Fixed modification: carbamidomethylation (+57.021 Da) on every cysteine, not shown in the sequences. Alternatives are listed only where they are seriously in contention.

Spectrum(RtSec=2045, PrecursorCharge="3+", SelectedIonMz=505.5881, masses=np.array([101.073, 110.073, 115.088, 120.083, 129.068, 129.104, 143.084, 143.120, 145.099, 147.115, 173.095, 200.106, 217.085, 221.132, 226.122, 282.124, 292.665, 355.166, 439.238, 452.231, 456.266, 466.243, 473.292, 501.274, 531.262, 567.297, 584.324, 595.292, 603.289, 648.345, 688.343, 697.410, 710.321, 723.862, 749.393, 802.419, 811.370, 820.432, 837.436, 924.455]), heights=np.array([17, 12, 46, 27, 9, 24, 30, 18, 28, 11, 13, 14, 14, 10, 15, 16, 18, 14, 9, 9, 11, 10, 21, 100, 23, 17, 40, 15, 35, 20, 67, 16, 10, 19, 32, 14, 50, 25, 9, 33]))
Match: TDLNAQALEHM[Oxidation]QK
Reliability: 60%
Labelled peaks: 110.073 -> immonium H; 147.115 -> y_1; 217.085 -> b_2

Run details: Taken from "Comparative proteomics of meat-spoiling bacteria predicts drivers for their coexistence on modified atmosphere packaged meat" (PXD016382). enzyme=trypsin. The fragmentation method was HCD, and the measurements were made on Q Exactive HF-X.